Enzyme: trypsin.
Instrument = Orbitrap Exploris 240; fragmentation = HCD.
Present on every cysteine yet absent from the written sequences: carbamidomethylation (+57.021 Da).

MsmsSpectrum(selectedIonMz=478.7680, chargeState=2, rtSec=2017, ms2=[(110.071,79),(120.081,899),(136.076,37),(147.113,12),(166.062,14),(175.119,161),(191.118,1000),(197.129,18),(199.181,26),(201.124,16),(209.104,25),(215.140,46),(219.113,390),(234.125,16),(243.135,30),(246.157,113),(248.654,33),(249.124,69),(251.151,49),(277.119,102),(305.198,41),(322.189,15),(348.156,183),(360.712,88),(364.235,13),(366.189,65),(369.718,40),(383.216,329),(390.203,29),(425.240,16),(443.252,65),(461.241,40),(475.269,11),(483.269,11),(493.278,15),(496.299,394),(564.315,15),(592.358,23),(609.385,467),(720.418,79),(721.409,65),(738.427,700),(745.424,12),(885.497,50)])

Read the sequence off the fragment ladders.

A precursor at m/z 478.7680 with charge 2+ means a neutral mass of 955.521 Da.

The y series goes from the C-terminus, and its starting value is water plus a proton (19.018):
y1 175.119: +156.101 = R
y2 246.157: +71.038 = A
y3 383.216: +137.059 = H
y4 496.299: +113.083 = L/I
y5 609.385: +113.086 = L/I
y6 738.427: +129.042 = E
y7 885.497: +147.070 = F
Step from the last y ion to MH+: 71.03 = A

Series: b; read from: N-terminus; start: a proton (1.007):
b2 219.113: +218.106 = a gap (could be A + F, in either order)
b3 348.156: +129.043 = E
b4 461.241: +113.085 = L/I

With a calculated mass of 955.524 Da, AFELIHAR is the matched peptide. These steps cannot tell L from I.

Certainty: confident
Annotated peaks:
175.119 y1
246.157 y2
383.216 y3
496.299 y4
248.654 y4++
609.385 y5
305.198 y5++
738.427 y6
369.718 y6++
885.497 y7
443.252 y7++
219.113 b2
348.156 b3
461.241 b4
366.189 y3-NH3
592.358 y5-NH3
720.418 y6-H2O
360.712 y6-H2O++
191.118 a2
209.104 HA internal
215.140 EL-CO internal
243.135 EL internal
249.124 FE-CO internal
251.151 IH internal
277.119 FE internal
322.189 IHA internal
364.235 LIH internal
390.203 FEL internal
493.278 ELIH internal
110.071 H immonium
120.081 F immonium